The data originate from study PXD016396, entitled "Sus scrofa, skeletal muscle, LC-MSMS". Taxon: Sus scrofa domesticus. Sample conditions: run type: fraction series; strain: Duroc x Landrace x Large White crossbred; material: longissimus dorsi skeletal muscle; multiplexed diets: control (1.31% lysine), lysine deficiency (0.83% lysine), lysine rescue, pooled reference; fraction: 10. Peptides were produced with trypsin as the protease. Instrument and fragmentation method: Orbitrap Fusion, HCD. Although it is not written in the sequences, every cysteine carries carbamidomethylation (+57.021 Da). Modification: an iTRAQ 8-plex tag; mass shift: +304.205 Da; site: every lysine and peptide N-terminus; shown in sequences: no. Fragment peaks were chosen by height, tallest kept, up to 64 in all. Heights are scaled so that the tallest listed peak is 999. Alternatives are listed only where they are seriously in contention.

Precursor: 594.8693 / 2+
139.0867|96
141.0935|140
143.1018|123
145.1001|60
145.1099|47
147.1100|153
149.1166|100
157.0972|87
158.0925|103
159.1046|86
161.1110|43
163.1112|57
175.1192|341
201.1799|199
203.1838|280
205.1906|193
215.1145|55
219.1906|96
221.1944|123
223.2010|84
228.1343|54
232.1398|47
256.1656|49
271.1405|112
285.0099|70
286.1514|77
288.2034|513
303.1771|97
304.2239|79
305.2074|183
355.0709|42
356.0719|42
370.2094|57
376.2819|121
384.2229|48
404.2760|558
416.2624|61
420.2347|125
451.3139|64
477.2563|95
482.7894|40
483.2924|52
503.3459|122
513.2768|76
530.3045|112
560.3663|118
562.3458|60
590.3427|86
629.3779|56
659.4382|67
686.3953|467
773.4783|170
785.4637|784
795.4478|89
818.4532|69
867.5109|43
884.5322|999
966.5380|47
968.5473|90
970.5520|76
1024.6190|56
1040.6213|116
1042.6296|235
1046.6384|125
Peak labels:
| m/z | ion |
|---|---|
| 175.1192 | y1 +R |
| 232.1398 | y2 +G |
| 303.1771 | y3 +A |
| 416.2624 | y4 +I |
| 530.3045 | y5 +N |
| 629.3779 | y6 +V |
| 686.3953 | y7 +G |
| 785.4637 | y8 +V |
| 404.2760 | b1 +V |
| 503.3459 | b2 +V |
| 560.3663 | b3 +G |
| 659.4382 | b4 +V |
| 773.4783 | b5 +N |
| 158.0925 | y1-NH3 |
| 215.1145 | y2-NH3 |
| 286.1514 | y3-NH3 |
| 513.2768 | y5-NH3 |
| 376.2819 | a1 |
| 256.1656 | internal VGV |
| 271.1405 | internal GVN |
| 370.2094 | internal VGVN |
| 384.2229 | internal GVNI |
Peptide call: VVGVNIAGR
P(correct): 99%
Mods: only the fixed ones; Error: -4.4 ppm; Intensity explained: 41%; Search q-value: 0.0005; Residues the ladder does not order: none